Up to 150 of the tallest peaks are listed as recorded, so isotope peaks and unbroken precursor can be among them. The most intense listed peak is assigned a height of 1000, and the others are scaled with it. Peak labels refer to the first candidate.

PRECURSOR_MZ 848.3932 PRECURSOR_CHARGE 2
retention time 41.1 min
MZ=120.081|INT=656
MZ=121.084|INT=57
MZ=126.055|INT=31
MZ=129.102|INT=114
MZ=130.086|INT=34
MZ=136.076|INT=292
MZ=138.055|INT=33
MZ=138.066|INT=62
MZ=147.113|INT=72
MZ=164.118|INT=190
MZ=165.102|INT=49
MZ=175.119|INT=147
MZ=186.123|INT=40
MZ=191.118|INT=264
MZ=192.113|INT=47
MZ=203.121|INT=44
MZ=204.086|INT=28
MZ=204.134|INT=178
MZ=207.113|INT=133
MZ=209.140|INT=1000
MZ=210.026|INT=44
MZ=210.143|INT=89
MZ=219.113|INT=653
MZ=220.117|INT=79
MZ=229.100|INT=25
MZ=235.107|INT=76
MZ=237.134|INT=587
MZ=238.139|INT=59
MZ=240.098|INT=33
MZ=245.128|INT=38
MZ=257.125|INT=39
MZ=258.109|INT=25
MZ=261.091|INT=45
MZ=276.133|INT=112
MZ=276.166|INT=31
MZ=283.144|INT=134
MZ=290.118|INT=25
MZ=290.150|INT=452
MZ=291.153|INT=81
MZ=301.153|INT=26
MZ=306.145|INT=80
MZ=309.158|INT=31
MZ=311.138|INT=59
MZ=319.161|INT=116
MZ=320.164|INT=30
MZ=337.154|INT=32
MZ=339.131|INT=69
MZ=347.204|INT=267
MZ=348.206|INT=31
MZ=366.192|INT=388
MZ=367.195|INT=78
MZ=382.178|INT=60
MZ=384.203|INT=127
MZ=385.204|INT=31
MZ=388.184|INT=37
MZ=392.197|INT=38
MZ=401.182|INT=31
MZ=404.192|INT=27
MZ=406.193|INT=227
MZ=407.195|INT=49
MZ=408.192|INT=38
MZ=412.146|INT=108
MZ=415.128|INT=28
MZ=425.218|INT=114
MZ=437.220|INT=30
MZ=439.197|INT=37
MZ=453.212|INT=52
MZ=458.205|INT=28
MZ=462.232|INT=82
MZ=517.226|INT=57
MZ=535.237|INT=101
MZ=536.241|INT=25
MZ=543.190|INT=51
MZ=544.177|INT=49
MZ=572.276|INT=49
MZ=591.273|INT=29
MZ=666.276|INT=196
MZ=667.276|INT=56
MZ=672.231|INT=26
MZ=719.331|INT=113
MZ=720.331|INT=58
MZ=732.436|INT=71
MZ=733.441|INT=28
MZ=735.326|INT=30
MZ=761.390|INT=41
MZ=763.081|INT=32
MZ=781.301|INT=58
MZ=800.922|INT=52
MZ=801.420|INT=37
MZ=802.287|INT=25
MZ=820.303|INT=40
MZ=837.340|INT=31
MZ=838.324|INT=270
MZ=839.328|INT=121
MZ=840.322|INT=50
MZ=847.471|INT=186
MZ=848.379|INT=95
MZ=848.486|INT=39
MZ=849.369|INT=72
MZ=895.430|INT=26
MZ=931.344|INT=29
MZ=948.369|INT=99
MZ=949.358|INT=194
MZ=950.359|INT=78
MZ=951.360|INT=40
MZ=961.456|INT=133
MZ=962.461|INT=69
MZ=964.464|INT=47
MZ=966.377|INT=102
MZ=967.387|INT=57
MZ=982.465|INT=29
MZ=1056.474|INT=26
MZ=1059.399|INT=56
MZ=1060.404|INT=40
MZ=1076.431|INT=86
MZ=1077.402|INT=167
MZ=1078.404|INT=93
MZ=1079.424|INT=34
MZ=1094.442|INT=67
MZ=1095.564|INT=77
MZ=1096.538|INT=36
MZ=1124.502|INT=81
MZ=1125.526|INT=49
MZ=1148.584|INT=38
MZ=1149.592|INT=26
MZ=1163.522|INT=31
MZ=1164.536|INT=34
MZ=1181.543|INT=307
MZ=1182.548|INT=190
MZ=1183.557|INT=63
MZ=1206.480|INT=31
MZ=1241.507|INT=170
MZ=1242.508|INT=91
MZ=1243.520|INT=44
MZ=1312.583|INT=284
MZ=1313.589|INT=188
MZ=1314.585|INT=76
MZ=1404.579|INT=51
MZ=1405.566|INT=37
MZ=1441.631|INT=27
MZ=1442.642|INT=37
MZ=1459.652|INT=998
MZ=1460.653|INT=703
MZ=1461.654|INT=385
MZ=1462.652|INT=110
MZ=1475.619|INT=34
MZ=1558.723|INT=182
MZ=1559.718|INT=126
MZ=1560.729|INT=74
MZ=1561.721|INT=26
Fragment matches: y1 (175.119); y2 (276.166); y3 (347.204); y4 (462.232); y5 (591.273); y6 (719.331); y8 (961.456); y10 (1181.543); y11 (1312.583); y12 (1459.652); y13 (1558.723); b2 (237.134); b3 (384.203); b6 (735.326); y10-H2O (1163.522); y12-H2O (1441.631); b3-H2O (366.192); a2 (209.140); int. EQ-H2O (240.098); int. EQ (258.109); imm F (120.081); imm Y (136.076); imm F 13C (121.084); a2 13C (210.143); b2 13C (238.139); y3 13C (348.206); b3-H2O 13C (367.195); b3 13C (385.204); y6 13C (720.331); y8 13C (962.461); y10 13C (1182.548); y10 13C2 (1183.557); y11 13C (1313.589); y11 13C2 (1314.585); y12-H2O 13C (1442.642); y12 13C (1460.653); y12 13C2 (1461.654); y12 13C3 (1462.652); y13 13C (1559.718); y13 13C2 (1560.729); y13 13C3 (1561.721)
What it could be: {"HVFMGYLEQEDATR": "99%"}
Chemical formula: C74H110N20O24S; Theoretical neutral mass: 1694.7723 Da; Precursor error: -0.2 ppm; Share of listed intensity explained: 49%; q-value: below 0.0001; Order not fixed by the main ion series: G5-Y6, L7-E8

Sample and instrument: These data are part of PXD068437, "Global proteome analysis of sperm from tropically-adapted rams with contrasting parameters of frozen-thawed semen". The biological source of the sample is Ovis aries. Sample details: strain: hair sheep. Digestion of the proteins employed trypsin. Note that the instrument was Q Exactive Plus.